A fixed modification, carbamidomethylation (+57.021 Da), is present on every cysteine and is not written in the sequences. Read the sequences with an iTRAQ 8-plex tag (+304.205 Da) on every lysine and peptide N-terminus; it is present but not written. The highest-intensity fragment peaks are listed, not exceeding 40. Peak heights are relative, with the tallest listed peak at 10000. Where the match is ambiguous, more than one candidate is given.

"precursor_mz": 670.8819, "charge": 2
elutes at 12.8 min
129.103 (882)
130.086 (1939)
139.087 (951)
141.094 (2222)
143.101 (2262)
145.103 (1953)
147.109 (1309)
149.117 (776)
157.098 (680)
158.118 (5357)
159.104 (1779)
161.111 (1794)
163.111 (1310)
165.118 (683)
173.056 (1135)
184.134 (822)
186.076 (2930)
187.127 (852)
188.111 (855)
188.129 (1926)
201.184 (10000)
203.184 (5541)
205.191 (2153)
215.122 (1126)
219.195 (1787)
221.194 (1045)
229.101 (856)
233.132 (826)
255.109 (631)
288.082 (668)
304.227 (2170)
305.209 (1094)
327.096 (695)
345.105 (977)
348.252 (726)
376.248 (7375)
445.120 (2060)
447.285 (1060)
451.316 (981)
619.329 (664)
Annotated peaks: 305.209 (cleaved tag); 348.252 (a1); 376.248 (b1); 447.285 (b2); 451.316 (y1); 619.329 (b4)
Best candidate: AAGDGDVK (90%)
Mods: only the fixed ones
Chemical formula: C43[13C]14H97N15[15N]2O19
Bonds covered: 4 of 7
Protein: Membrane-associated progesterone receptor component 2 (Pgrmc2, Q5XIU9)
Position in protein: 2-9

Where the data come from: Material from Rattus rattus was analysed. Protease used: trypsin. Spectra were recorded on LTQ Orbitrap Velos using HCD fragmentation.